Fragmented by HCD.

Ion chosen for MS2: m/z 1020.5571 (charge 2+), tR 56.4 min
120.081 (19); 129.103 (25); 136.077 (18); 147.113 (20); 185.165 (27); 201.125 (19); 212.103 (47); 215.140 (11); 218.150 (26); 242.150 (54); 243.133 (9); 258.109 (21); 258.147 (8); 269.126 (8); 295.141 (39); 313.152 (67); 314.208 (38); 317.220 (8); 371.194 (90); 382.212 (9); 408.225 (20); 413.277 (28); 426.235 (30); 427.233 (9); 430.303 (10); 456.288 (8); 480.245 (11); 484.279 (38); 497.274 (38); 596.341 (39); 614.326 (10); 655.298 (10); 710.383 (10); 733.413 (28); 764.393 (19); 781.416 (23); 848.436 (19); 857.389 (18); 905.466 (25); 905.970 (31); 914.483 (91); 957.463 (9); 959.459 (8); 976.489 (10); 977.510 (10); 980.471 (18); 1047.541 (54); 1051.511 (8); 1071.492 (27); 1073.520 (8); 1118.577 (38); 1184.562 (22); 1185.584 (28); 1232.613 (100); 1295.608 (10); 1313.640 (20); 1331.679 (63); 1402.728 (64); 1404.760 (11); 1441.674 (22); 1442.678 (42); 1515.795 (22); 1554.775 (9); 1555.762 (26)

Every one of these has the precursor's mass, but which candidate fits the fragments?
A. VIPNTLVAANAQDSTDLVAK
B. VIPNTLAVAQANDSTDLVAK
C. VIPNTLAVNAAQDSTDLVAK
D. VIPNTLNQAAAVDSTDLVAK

C, namely VIPNTLAVNAAQDSTDLVAK. Matched ions (b and y): 12 for A, 11 for B, 14 for C and 9 for D.

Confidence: 99%
Assigned peaks:
- y12, 1232.613
- y18(2+), 914.483
- internal PNT, 313.152
- y14, 1402.728
- y13, 1331.679
- y10, 1047.541
- internal PN, 212.103
- internal PNT-H2O, 295.141
- internal PNTLAV, 596.341
- internal PNTLA, 497.274
- y11, 1118.577
- y18-NH3(2+), 905.970
- internal IPNT, 426.235
- y7, 733.413
- y4-NH3, 413.277
- a2, 185.165
- y2, 218.150
- y1-H2O, 129.103
- y18-H2O(2+), 905.466
- y15, 1515.795
- y1, 147.113
- y8, 848.436
- y2-NH3, 201.125
- internal TL, 215.140
- y4, 430.303
- y9, 976.489
- y3, 317.220
- y9-NH3, 959.459